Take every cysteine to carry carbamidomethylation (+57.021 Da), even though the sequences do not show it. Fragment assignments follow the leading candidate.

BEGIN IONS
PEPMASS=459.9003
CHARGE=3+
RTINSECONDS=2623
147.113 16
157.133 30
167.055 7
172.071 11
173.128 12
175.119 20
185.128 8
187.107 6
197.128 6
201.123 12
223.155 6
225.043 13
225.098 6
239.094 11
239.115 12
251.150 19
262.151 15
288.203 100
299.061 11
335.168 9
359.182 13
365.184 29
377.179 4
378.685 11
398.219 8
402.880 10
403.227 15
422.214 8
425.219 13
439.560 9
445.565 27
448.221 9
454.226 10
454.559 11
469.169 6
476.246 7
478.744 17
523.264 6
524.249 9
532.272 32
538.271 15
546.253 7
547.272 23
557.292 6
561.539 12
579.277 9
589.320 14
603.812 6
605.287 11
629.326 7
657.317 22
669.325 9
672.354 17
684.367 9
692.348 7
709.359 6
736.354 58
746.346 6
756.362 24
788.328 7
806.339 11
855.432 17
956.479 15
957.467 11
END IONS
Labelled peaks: AL-CO internal 157.133; b2 172.071; TV-CO internal 173.128; y1 175.119; AL internal 185.128; VS internal 187.107; TV internal 201.123; LH-CO internal 223.155; SH internal 225.098; HT internal 239.115; LH internal 251.150; y2 288.203; y5^2+ 335.168; y9^3+ 365.184; y6^2+ 378.685; y10^3+ 402.880; y3 403.227; b4 422.214; parent-NH3^3+ 454.226; parent-NH3^3+ isotope 454.559; SHED internal 469.169; y8^2+ 478.744; b5 523.264; y4 532.272; y9-H2O^2+ 538.271; y9^2+ 547.272; y10^2+ 603.812; y5 669.325; b7 709.359; y6 756.362; y7 855.432; y8 956.479
Sequence: (+43.01)-GALHTVSHEDIR
Confidence: firm, 99%
Close rivals: n/a
Mods: carbamylation on the N-terminus
Calculated monoisotopic mass: 1376.6797 Da
Mass error: -0.4 ppm
Intensity explained: 57%
Protein: Liprin-alpha-1 (PPFIA1, Q13136)
Precursor neutral mass: 1376.679 Da

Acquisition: The sample was prepared from Homo sapiens. Sample conditions: strain: NB4; material: cells; medium: RPMI-1640; method: label-free nanoLC-MS/MS, Q Exactive, Top10 HCD. Protein cleavage by trypsin. Fragmentation mode: HCD.